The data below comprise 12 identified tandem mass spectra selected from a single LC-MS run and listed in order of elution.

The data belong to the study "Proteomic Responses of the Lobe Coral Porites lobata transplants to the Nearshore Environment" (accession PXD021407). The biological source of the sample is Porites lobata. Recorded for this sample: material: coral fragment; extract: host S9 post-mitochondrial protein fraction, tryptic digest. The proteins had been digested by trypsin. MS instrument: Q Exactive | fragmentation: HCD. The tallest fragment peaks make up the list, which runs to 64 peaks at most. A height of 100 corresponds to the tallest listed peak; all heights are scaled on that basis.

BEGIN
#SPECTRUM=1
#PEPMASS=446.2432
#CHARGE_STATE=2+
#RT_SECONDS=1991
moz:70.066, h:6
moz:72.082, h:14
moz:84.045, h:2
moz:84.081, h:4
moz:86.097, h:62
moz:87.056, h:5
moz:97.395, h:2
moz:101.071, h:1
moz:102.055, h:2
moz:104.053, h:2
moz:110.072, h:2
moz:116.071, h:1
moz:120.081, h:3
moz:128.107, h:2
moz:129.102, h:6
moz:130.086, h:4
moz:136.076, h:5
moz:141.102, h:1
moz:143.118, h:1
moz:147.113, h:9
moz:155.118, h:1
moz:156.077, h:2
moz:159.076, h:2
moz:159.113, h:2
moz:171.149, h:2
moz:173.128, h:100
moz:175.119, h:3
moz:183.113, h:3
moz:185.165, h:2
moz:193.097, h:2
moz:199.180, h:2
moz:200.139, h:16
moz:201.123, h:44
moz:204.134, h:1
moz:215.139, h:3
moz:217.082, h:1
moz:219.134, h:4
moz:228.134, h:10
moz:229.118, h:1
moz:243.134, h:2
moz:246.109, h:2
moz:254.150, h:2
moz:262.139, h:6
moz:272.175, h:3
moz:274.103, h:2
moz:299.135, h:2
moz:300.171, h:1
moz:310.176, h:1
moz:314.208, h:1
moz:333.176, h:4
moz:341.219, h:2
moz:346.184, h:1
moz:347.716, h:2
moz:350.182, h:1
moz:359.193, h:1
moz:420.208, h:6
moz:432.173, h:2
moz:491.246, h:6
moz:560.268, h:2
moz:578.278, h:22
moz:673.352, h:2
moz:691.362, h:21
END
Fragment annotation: 84.081 is K-NH3 immonium | 86.097 is L/I immonium | 129.102 is y1-H2O | 130.086 is y1-NH3 | 147.113 is y1 | 159.076 is SA internal | 173.128 is a2 | 183.113 is b2-H2O | 201.123 is b2 | 246.109 is SAS internal | 262.139 is y2 | 274.103 is SAD internal | 314.208 is b3 | 333.176 is y3 | 346.184 is y7++ | 359.193 is LSAS internal | 420.208 is y4 | 491.246 is y5 | 560.268 is y6-H2O | 578.278 is y6 | 673.352 is y7-H2O | 691.362 is y7
Assignment: SLLSASADK
Probability: 99%
Not ruled out: n/a
Error: +1.0 ppm

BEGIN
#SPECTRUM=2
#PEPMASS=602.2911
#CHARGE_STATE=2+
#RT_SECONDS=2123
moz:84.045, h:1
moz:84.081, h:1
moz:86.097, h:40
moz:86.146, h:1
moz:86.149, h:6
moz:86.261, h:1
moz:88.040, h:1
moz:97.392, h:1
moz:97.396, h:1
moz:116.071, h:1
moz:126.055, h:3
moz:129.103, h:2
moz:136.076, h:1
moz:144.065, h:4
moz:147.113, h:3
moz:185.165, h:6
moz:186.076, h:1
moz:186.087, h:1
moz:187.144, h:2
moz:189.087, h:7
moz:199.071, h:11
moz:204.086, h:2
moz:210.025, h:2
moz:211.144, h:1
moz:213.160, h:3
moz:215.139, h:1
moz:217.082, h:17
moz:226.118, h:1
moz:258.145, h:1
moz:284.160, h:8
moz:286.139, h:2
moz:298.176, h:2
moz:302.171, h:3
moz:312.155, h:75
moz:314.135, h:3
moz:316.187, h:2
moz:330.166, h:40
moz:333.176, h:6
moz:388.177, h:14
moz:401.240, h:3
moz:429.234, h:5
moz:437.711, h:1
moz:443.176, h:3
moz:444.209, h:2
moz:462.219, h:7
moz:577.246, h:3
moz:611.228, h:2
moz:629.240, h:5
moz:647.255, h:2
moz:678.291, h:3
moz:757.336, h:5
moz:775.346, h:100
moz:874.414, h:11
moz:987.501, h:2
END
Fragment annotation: 84.045 is E-H2O immonium | 84.081 is K-NH3 immonium | 86.097 is L/I immonium | 88.040 is a1 | 129.103 is y1-H2O | 147.113 is y1 | 185.165 is LV-CO internal | 187.144 is TL-CO internal | 189.087 is a2 | 199.071 is b2-H2O | 213.160 is LV internal | 215.139 is TL internal | 217.082 is b2 | 258.145 is y2-H2O | 298.176 is VPT internal | 302.171 is a3 | 312.155 is b3-H2O | 314.135 is PTD internal | 330.166 is b3 | 333.176 is y3 | 388.177 is y7++ | 401.240 is a4 | 429.234 is b4 | 437.711 is y8++ | 443.176 is PTDE internal | 444.209 is y4-H2O | 462.219 is y4 | 577.246 is y5 | 629.240 is PTDEGE internal | 678.291 is y6 | 757.336 is y7-H2O | 775.346 is y7 | 874.414 is y8 | 987.501 is y9
Assignment: DTLVPTDEGEK
Probability: 99%
Not ruled out: n/a
Error: +0.8 ppm

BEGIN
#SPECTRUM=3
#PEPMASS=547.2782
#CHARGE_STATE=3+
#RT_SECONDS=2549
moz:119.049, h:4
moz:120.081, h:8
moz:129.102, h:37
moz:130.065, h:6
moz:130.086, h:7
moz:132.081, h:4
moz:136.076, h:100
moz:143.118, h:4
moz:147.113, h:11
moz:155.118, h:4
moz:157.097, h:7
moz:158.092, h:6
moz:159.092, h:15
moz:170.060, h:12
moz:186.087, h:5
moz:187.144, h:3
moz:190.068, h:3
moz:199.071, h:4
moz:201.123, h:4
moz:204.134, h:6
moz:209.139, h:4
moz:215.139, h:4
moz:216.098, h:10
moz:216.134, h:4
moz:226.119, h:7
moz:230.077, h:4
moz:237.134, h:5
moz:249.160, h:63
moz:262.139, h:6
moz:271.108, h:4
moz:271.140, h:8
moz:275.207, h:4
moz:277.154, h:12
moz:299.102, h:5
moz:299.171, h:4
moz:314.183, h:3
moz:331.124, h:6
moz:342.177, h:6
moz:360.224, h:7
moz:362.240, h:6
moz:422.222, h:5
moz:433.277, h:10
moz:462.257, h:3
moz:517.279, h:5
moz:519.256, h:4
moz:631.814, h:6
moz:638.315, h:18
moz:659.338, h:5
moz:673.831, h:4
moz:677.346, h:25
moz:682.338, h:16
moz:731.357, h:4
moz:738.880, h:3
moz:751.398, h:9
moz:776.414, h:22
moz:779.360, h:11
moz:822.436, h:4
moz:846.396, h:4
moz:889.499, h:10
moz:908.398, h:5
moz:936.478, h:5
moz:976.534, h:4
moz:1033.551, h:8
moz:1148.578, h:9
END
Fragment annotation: 129.102 is y1-H2O | 130.086 is y1-NH3 | 136.076 is Y immonium | 147.113 is y1 | 187.144 is LT-CO internal | 201.123 is SL internal | 215.139 is LT internal | 216.098 is TN internal | 216.134 is SK internal | 230.077 is ND internal | 249.160 is a2 | 275.207 is y2 | 277.154 is b2 | 331.124 is TND internal | 362.240 is y3 | 433.277 is y4 | 517.279 is y10++ | 631.814 is y12++ | 659.338 is y6-H2O | 673.831 is y13-NH3++ | 677.346 is y6 | 682.338 is y13++ | 738.880 is y14++ | 776.414 is y7 | 846.396 is b8-H2O | 889.499 is y8 | 976.534 is y9 | 1033.551 is y10 | 1148.578 is y11
Assignment: YLTNDGSLVEDASKK
Probability: 99%
Not ruled out: n/a
Error: +1.6 ppm

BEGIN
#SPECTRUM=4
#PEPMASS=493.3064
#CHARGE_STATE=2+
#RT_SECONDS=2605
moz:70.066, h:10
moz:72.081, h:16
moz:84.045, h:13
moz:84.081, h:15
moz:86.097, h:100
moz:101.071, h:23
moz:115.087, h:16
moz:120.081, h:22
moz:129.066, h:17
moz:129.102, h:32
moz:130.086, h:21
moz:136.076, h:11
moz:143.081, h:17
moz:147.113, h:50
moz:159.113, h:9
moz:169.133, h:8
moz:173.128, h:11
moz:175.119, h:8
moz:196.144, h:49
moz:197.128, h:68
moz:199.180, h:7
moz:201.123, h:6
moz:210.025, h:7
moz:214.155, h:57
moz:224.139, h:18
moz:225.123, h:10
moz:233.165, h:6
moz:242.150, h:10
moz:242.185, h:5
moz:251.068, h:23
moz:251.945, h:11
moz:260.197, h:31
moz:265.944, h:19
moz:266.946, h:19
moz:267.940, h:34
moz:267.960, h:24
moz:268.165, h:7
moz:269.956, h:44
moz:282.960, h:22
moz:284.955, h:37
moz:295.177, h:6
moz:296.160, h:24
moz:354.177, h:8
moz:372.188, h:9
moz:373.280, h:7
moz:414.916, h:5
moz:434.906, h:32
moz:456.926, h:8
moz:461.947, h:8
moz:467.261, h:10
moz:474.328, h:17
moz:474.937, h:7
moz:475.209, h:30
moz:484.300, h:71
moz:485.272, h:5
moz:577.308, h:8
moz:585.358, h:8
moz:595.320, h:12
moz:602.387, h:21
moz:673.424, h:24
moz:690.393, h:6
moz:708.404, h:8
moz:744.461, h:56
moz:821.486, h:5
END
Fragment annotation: 84.045 is Q-NH3 immonium | 84.081 is K-NH3 immonium | 86.097 is L/I immonium | 101.071 is a1 | 115.087 is AA-CO internal | 129.102 is y1-H2O | 130.086 is y1-NH3 | 143.081 is AA internal | 147.113 is y1 | 214.155 is a2 | 224.139 is b2-H2O | 225.123 is b2-NH3 | 242.150 is b2 | 242.185 is y2-H2O | 260.197 is y2 | 295.177 is b3-H2O | 296.160 is b3-NH3 | 372.188 is AAQT internal | 373.280 is y3 | 474.328 is y4 | 484.300 is p-H2O++ | 585.358 is y5-NH3 | 595.320 is b6-H2O | 602.387 is y5 | 673.424 is y6 | 708.404 is b7-H2O | 744.461 is y7 | 821.486 is b8-H2O
Assignment: QIAAQTILK
Probability: 99%
Not ruled out: n/a
Error: +1.5 ppm

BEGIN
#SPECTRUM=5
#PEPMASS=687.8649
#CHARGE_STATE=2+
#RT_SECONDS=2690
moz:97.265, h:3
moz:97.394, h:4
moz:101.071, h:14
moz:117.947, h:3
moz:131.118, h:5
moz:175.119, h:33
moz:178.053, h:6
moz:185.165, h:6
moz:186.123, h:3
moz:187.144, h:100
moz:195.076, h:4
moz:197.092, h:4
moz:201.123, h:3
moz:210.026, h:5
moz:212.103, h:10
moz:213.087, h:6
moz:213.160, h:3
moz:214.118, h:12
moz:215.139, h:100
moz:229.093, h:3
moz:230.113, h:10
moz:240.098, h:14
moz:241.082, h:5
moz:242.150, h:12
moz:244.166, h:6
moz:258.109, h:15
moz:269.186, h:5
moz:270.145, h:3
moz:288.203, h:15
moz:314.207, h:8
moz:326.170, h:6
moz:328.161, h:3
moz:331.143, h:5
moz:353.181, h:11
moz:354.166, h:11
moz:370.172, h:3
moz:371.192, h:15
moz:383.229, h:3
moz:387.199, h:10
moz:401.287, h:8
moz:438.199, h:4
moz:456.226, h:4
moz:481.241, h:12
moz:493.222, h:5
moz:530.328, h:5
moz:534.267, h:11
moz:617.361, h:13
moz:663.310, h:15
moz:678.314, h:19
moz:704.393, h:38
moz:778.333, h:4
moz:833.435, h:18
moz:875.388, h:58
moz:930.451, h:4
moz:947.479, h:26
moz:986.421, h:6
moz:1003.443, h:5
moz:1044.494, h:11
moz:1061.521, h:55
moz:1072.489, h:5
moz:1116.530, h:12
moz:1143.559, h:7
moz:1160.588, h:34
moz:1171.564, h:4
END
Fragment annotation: 175.119 is y1 | 185.165 is LV-CO internal | 186.123 is VN-CO internal | 187.144 is a2 | 213.160 is LV internal | 214.118 is VN internal | 215.139 is b2 | 229.093 is NN internal | 288.203 is y2 | 314.207 is b3 | 328.161 is VNN internal | 401.287 is y3 | 530.328 is y4 | 617.361 is y5 | 704.393 is y6 | 833.435 is y7 | 930.451 is y8-NH3 | 947.479 is y8 | 1044.494 is y9-NH3 | 1061.521 is y9 | 1143.559 is y10-NH3 | 1160.588 is y10
Assignment: TLVNNESSEIIR
Probability: 99%
Not ruled out: n/a
Error: +0.1 ppm
Probable co-eluting peptide: QELQPDEFPDR, 2+, precursor 687.32. Ions: 258.109 is b2 | 371.192 is b3 | 387.199 is y3 | 534.267 is y4 | 663.310 is y5 | 778.333 is y6 | 875.388 is y7 | 1003.443 is y8 | 1116.530 is y9

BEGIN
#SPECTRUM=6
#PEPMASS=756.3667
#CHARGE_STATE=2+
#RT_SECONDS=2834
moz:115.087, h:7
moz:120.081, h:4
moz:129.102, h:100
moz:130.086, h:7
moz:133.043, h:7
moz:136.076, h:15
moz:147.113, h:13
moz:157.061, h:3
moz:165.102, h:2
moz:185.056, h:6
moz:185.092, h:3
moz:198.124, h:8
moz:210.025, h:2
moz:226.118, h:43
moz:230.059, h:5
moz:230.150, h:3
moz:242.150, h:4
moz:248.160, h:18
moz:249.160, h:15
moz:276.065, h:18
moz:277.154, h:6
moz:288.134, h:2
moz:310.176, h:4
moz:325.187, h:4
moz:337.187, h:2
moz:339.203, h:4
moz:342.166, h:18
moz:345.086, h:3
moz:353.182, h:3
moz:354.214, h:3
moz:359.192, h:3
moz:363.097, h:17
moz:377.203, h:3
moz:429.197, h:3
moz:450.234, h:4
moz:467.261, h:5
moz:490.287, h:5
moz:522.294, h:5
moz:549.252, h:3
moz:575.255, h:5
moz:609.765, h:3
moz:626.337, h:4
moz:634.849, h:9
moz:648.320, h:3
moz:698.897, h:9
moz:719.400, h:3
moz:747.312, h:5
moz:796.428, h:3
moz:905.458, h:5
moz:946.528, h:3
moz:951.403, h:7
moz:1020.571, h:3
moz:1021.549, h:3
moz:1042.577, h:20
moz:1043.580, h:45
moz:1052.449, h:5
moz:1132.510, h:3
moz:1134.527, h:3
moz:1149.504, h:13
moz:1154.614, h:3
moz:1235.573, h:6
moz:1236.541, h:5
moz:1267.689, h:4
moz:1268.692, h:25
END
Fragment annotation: 129.102 is y1-H2O | 130.086 is y1-NH3 | 136.076 is Y immonium | 147.113 is y1 | 249.160 is a2 | 277.154 is b2 | 549.252 is y5 | 648.320 is y6 | 905.458 is y9 | 1134.527 is y11 | 1235.573 is y12
Assignment: YLTNDGSLVEDASK
Probability: 90%
Not ruled out: n/a
Error: +2.5 ppm

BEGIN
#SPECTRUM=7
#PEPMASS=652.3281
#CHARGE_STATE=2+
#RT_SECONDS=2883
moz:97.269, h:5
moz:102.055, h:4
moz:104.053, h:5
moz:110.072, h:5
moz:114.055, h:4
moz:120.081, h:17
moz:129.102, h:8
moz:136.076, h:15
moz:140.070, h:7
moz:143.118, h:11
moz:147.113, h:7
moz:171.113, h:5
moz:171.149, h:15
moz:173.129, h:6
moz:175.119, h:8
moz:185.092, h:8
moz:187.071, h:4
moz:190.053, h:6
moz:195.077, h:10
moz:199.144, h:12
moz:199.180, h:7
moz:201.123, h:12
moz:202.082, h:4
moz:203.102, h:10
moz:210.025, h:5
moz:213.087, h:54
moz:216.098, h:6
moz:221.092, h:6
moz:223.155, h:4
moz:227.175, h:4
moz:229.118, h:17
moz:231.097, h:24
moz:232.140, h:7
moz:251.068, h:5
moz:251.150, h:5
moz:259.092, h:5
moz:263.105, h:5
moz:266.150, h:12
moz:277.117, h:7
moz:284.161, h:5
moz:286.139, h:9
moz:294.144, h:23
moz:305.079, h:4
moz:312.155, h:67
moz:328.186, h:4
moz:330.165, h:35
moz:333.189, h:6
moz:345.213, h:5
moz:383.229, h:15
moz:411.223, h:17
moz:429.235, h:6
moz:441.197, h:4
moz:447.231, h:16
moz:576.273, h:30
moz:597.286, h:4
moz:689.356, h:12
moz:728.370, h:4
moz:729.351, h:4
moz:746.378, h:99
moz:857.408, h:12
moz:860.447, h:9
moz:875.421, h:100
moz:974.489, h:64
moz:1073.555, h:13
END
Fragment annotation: 102.055 is a1 | 143.118 is GL-CO internal | 171.113 is GL internal | 171.149 is VV-CO internal | 173.129 is TV-CO internal | 175.119 is y1 | 187.071 is EG internal | 199.144 is VV internal | 201.123 is TV internal | 203.102 is a2 | 213.087 is b2-H2O | 216.098 is NT internal | 229.118 is VE internal | 231.097 is b2 | 232.140 is y2 | 286.139 is VEG internal | 312.155 is b3-H2O | 328.186 is VVE internal | 330.165 is b3 | 333.189 is y3 | 411.223 is b4-H2O | 429.235 is b4 | 447.231 is y4 | 576.273 is y5 | 597.286 is b6-H2O | 689.356 is y6 | 729.351 is y7-NH3 | 746.378 is y7 | 857.408 is y8-H2O | 875.421 is y8 | 974.489 is y9 | 1073.555 is y10
Assignment: ETVVEGLENTGR
Probability: 99%
Not ruled out: n/a
Error: +0.1 ppm

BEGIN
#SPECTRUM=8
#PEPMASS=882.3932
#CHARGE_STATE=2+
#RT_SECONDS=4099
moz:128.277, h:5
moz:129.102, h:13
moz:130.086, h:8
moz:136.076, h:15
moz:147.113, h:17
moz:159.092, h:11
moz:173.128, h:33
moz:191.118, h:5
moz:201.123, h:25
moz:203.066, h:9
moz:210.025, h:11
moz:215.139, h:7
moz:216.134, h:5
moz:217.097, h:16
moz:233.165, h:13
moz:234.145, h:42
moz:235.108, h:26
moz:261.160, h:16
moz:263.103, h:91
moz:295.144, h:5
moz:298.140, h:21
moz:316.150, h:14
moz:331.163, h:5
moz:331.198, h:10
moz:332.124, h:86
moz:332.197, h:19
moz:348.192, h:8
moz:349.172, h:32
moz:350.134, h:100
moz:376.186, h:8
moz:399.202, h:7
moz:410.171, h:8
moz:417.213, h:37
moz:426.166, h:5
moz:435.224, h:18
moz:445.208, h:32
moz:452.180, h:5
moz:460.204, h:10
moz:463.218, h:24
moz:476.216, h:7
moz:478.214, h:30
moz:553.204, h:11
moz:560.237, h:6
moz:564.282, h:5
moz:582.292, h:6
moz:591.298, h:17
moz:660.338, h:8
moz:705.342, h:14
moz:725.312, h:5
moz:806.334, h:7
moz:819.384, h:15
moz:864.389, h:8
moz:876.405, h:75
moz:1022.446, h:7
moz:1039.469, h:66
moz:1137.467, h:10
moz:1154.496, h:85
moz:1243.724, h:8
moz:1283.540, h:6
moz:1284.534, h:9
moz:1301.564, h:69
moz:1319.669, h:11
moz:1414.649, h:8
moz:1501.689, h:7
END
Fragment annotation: 129.102 is y1-H2O | 130.086 is y1-NH3 | 136.076 is Y immonium | 147.113 is y1 | 173.128 is SL-CO internal | 201.123 is SL internal | 203.066 is DS internal | 216.134 is y2-H2O | 233.165 is LF-CO internal | 234.145 is y2 | 235.108 is a2 | 261.160 is LF internal | 263.103 is b2 | 298.140 is DSL-H2O internal | 316.150 is DSL internal | 331.163 is y3-H2O | 332.124 is b3-H2O | 348.192 is SLF internal | 349.172 is y3 | 350.134 is b3 | 376.186 is LFD internal | 426.166 is FDY internal | 435.224 is a4 | 445.208 is b4-H2O | 460.204 is y4-H2O | 463.218 is b4 | 478.214 is y4 | 591.298 is y5 | 705.342 is y6 | 725.312 is b6 | 819.384 is y7 | 876.405 is y8 | 1022.446 is y9-NH3 | 1039.469 is y9 | 1137.467 is y10-NH3 | 1154.496 is y10 | 1284.534 is y11-NH3 | 1301.564 is y11 | 1414.649 is y12 | 1501.689 is y13
Assignment: FDSLFDYGNNLEDSK
Probability: 99%
Not ruled out: n/a
Error: +1.8 ppm

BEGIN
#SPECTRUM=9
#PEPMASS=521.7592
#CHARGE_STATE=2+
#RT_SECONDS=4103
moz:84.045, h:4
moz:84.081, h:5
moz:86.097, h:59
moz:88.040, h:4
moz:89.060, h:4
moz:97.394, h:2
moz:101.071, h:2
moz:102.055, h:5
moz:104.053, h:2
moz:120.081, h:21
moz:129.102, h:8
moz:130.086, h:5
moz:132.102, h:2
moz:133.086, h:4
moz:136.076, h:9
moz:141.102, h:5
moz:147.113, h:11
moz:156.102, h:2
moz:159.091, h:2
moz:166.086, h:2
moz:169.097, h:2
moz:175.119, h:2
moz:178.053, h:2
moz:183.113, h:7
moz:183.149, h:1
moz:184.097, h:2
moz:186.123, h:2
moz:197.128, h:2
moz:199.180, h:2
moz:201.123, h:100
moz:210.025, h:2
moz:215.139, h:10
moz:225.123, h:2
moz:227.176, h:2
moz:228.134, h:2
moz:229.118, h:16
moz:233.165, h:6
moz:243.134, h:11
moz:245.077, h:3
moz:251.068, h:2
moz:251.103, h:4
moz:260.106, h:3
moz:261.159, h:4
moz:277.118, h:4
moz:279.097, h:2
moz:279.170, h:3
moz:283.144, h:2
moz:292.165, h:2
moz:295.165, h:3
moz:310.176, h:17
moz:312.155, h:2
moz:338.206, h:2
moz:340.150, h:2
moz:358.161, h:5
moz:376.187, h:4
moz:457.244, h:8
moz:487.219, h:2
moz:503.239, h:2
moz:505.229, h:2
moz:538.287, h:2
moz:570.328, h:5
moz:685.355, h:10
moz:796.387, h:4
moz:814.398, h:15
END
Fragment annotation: 84.045 is E-H2O immonium | 84.081 is K-NH3 immonium | 86.097 is L/I immonium | 88.040 is a1 | 102.055 is E immonium | 120.081 is F immonium | 129.102 is y1-H2O | 130.086 is y1-NH3 | 136.076 is Y immonium | 147.113 is y1 | 201.123 is a2 | 215.139 is LE-CO internal | 225.123 is LE-H2O internal | 229.118 is b2 | 233.165 is IF-CO internal | 243.134 is LE internal | 245.077 is ED internal | 261.159 is IF internal | 292.165 is y2-H2O | 310.176 is y2 | 340.150 is b3-H2O | 358.161 is b3 | 376.187 is DIF internal | 457.244 is y3 | 505.229 is EDIF internal | 570.328 is y4 | 685.355 is y5 | 796.387 is y6-H2O | 814.398 is y6
Assignment: DLEDIFYK
Probability: 99%
Not ruled out: n/a
Error: +1.9 ppm

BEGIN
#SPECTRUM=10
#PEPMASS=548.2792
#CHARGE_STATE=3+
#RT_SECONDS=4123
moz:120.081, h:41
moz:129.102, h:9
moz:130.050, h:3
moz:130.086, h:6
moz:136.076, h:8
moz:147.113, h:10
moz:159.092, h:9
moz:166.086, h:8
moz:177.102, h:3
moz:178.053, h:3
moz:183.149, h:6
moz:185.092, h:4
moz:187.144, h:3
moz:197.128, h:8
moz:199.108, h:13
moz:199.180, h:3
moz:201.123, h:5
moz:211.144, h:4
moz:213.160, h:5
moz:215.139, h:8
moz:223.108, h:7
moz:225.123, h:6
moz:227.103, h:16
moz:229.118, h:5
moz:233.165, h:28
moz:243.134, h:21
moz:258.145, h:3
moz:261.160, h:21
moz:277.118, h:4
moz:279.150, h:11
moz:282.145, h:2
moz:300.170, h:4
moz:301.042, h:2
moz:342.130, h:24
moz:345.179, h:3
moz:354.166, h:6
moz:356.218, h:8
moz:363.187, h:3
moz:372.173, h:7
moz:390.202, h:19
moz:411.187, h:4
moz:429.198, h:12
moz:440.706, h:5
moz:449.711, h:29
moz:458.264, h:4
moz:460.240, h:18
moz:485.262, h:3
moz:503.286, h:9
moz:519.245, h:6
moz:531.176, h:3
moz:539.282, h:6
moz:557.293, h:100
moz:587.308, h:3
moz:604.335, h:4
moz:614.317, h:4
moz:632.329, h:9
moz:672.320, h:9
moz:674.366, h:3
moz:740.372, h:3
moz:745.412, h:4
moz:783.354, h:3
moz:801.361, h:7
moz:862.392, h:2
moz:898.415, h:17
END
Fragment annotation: 120.081 is F immonium | 129.102 is y1-H2O | 130.086 is y1-NH3 | 147.113 is y1 | 183.149 is LP-CO internal | 185.092 is PS internal | 199.108 is PE-CO internal | 211.144 is LP internal | 215.139 is LE-CO internal | 225.123 is LE-H2O internal | 227.103 is PE internal | 233.165 is a2 | 243.134 is LE internal | 258.145 is y2-H2O | 261.160 is b2 | 279.150 is y5++ | 282.145 is PPS internal | 342.130 is PED internal | 345.179 is y3-H2O | 354.166 is ELE-H2O internal | 356.218 is LEL internal | 363.187 is y3 | 372.173 is ELE internal | 390.202 is b3 | 411.187 is PPSE internal | 440.706 is y8-H2O++ | 449.711 is y8++ | 460.240 is y4 | 485.262 is LELE internal | 503.286 is b4 | 539.282 is y5-H2O | 557.293 is y5 | 604.335 is a5 | 614.317 is b5-H2O | 632.329 is b5 | 672.320 is y6 | 745.412 is b6 | 783.354 is y7-H2O | 801.361 is y7 | 898.415 is y8
Assignment: FLELELPEDPPSEK
Probability: 99%
Not ruled out: n/a
Error: +1.2 ppm

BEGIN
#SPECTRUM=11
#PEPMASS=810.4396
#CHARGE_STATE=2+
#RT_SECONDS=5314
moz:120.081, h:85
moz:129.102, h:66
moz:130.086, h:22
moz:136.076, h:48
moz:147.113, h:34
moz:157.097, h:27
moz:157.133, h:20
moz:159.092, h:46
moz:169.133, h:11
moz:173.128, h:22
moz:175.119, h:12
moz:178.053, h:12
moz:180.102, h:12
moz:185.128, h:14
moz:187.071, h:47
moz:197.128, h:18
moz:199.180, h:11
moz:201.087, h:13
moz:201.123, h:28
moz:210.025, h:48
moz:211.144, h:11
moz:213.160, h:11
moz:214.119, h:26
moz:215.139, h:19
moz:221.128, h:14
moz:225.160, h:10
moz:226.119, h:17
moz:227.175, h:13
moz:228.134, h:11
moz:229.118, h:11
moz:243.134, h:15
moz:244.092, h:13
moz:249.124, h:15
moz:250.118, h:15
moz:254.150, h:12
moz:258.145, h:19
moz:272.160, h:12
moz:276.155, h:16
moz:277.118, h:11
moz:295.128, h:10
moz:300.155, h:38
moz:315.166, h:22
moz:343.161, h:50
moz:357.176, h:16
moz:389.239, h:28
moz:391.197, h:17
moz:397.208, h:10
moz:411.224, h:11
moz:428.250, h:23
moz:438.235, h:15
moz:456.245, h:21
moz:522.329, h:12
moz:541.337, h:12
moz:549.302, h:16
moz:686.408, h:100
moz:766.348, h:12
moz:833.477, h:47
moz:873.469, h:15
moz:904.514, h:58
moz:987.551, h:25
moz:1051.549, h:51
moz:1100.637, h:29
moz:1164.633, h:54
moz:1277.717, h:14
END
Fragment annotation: 120.081 is F immonium | 129.102 is a2 | 130.086 is y1-NH3 | 147.113 is y1 | 157.097 is b2 | 173.128 is SI-CO internal | 187.071 is GE internal | 199.180 is IL-CO internal | 201.123 is SI internal | 214.119 is b3 | 215.139 is EI-CO internal | 227.175 is IL internal | 243.134 is EI internal | 258.145 is y2-H2O | 276.155 is y2 | 300.155 is GEI internal | 315.166 is a4 | 343.161 is b4 | 389.239 is y3 | 428.250 is a5 | 438.235 is b5-H2O | 456.245 is b5 | 686.408 is y6 | 833.477 is y7 | 904.514 is y8 | 987.551 is y9-CH4SO | 1051.549 is y9 | 1100.637 is y10-CH4SO | 1164.633 is y10 | 1277.717 is y11
Assignment: GVGEILM(+15.99)AFPSILEK
Probability: 99%
Not ruled out: n/a
Error: +0.4 ppm

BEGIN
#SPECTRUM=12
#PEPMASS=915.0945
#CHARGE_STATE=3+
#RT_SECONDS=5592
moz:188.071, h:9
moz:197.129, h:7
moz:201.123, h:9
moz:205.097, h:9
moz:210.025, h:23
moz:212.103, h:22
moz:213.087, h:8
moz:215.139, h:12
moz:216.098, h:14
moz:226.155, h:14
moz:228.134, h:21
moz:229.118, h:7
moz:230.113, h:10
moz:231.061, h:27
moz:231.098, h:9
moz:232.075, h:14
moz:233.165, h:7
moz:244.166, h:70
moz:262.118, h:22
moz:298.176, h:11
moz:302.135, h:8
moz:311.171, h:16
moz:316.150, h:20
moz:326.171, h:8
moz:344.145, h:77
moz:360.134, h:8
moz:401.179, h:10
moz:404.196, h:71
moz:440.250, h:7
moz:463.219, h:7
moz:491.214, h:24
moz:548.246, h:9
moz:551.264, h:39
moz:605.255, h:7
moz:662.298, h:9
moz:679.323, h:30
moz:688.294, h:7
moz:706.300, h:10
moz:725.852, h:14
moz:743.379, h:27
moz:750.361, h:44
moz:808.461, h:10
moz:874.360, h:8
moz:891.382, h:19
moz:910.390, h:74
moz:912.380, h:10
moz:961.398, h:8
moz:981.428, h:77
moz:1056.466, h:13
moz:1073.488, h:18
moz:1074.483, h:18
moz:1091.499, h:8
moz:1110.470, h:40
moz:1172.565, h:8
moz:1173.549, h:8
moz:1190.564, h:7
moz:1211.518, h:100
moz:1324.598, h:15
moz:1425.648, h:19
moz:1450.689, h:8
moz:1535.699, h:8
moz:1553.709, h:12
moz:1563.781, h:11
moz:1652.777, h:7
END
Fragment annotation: 197.129 is TL-H2O internal | 201.123 is SI internal | 212.103 is QT-H2O internal | 213.087 is TE-H2O internal | 215.139 is TL internal | 216.098 is NT internal | 226.155 is y2-H2O | 228.134 is VQ internal | 229.118 is DL internal | 230.113 is QT internal | 231.061 is b2 | 231.098 is TE internal | 232.075 is AC(+57.02) internal | 244.166 is y2 | 262.118 is FN internal | 302.135 is TEA internal | 316.150 is a3 | 344.145 is b3 | 360.134 is C(+57.02)AQ internal | 401.179 is NTNA internal | 404.196 is y3 | 463.219 is a4 | 491.214 is b4 | 551.264 is y4 | 605.255 is b5 | 662.298 is y5-NH3 | 679.323 is y5 | 688.294 is b6-H2O | 706.300 is b6 | 750.361 is y6 | 874.360 is b8-NH3 | 891.382 is b8 | 910.390 is y7 | 961.398 is b9-NH3 | 981.428 is y8 | 1073.488 is b10-H2O | 1074.483 is b10-NH3 | 1091.499 is b10 | 1110.470 is y9 | 1172.565 is b11-H2O | 1173.549 is b11-NH3 | 1190.564 is b11 | 1211.518 is y10 | 1324.598 is y11 | 1425.648 is y12 | 1535.699 is y13-H2O | 1553.709 is y13 | 1652.777 is y14
Assignment: DDLFNTNASIVQTLTEAC(+57.02)AQFC(+57.02)PK
Probability: 99%
Not ruled out: n/a
Error: -0.5 ppm